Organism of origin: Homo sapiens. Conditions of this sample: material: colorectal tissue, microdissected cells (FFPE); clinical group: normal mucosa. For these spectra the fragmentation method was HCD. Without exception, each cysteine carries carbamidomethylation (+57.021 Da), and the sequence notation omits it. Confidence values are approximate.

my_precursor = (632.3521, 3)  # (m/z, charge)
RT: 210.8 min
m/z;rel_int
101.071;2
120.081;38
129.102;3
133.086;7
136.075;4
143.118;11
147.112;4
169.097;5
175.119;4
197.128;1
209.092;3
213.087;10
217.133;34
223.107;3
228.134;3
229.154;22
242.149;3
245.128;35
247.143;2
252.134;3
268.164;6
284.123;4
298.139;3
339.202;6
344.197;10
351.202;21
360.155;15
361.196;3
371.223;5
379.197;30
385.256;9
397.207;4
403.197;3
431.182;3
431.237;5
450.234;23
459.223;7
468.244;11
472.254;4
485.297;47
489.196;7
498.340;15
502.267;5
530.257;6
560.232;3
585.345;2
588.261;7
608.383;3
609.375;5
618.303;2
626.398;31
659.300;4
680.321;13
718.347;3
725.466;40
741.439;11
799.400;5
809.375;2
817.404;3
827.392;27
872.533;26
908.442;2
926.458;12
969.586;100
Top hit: EPAVAPDFVPFVQLRPL 0.99
Formula: C91H139N21O23
Theoretical neutral mass: 1894.0353 Da
Source protein: Uncharacterized protein KIAA2013 (KIAA2013, Q8IYS2)
Species: Homo sapiens
Order not fixed by the main ion series: E1-A3, P6-D7, P16-L17
Annotated peaks: y2 +PL (229.154); y3 +R (385.256); y4 +L (498.340); y5 +Q (626.398); y6 +V (725.466); y7 +F (872.533); y8 +P (969.586); y8^2+ (485.297); b3 +EPA (298.139); b4 +V (397.207); b5 +A (468.244); b7 +PD (680.321); b8 +F (827.392); b9 +V (926.458); y5-NH3 (609.375); b2-H2O (209.092); b4-H2O (379.197); b5-H2O (450.234); b8-H2O (809.375); b9-H2O (908.442); a8 (799.400); internal-PA (169.097); internal-VP (197.128); internal-PD (213.087); internal-PF-CO (217.133); internal-VQ (228.134); internal-QL (242.149); internal-PF (245.128); internal-FV (247.143); internal-PAV (268.164); internal-APD (284.123); internal-PAVA (339.202); internal-FVP (344.197); internal-PDF (360.155); internal-PDFV (459.223); internal-PFVQ (472.254); internal-PFVQLR (741.439); immonium Q (101.071); immonium F (120.081)